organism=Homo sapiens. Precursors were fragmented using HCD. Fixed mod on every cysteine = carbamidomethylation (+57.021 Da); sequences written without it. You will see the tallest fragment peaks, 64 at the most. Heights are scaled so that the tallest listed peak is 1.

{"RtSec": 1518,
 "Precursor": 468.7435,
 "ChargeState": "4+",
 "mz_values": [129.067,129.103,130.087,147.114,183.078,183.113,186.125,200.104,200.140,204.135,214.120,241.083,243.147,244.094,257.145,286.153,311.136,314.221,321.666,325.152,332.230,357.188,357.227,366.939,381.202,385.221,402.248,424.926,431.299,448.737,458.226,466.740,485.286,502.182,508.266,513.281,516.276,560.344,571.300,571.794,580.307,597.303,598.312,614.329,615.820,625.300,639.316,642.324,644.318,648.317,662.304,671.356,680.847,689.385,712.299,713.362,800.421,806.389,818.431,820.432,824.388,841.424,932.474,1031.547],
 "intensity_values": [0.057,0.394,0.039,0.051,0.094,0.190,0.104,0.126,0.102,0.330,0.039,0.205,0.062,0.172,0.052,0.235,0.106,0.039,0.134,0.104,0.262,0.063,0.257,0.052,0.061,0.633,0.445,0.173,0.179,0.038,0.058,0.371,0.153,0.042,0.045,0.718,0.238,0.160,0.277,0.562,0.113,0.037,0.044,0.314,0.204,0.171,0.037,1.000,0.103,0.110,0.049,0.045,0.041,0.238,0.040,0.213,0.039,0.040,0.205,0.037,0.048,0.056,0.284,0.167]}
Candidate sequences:
1) REVQEAQVNEEEVKGK	confident, 99%
Precursor mass error: +3.4 ppm | Intensity explained: 79% | Measured neutral mass: 1870.945 Da | Order not shown by the fragments: R1-E2
Assignments: 129.103 (y1-H2O) | 130.087 (y1-NH3) | 147.114 (y1) | 186.125 (y2-H2O) | 200.104 (int(AQ)) | 204.135 (y2) | 214.120 (int(VN)) | 244.094 (int(NE)) | 257.145 (b4^2) | 286.153 (b2) | 314.221 (y3-H2O) | 321.666 (b5^2) | 332.230 (y3) | 357.188 (b6^2) | 357.227 (a3) | 385.221 (b3) | 431.299 (y4) | 458.226 (y8-NH3^2) | 466.740 (y8^2) | 485.286 (a4) | 502.182 (int(NEEE)) | 513.281 (b4) | 516.276 (y9^2) | 560.344 (y5) | 571.300 (y10-H2O^2) | 571.794 (y10-NH3^2) | 580.307 (y10^2) | 614.329 (a5) | 615.820 (y11^2) | 625.300 (b5-NH3) | 642.324 (b5) | 689.385 (y6) | 713.362 (b6) | 800.421 (y7-H2O) | 818.431 (y7) | 824.388 (b7-NH3) | 841.424 (b7) | 932.474 (y8) | 1031.547 (y9)